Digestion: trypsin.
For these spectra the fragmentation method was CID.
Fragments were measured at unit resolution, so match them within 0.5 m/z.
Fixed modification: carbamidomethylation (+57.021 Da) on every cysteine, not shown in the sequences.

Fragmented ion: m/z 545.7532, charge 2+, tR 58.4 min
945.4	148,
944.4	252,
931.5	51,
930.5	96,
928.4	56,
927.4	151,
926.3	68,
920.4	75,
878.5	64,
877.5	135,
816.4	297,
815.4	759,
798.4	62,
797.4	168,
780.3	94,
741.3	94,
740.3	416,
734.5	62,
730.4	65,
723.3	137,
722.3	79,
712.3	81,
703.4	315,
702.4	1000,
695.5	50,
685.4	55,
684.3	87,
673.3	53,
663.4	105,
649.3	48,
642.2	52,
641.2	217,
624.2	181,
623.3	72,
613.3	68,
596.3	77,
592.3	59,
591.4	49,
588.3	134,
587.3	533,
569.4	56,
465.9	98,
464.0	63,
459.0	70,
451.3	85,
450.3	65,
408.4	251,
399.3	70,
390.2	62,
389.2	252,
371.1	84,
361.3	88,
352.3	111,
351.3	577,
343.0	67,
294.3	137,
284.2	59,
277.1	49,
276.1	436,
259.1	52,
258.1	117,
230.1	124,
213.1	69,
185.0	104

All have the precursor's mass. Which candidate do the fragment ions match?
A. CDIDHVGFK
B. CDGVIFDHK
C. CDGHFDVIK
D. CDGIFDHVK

Option: A; peptide: CDIDHVGFK. The counts of b and y ions that match are 17 for A, 8 for B, 6 for C and 6 for D.

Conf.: firm
Fragment ions: b2-H2O 258.1, b2 276.1, y2 294.3, y3 351.3, y3 M+1 352.3, a3 361.3, b3-H2O 371.1, b3 389.2, b3 M+1 390.2, y7^2+ 408.4, y4 450.3, y8^2+ 465.9, y5 587.3, y5 M+1 588.3, a5 613.3, b5-H2O 623.3, b5 641.2, b5 M+1 642.2, y6-H2O 684.3, y6 702.4, y6 M+1 703.4, a6 712.3, b6-H2O 722.3, b6 740.3, b6 M+1 741.3, b7 797.4, y7 815.4, y7 M+1 816.4, b8-H2O 926.3, y8 930.5, y8 M+1 931.5, b8 944.4, b8 M+1 945.4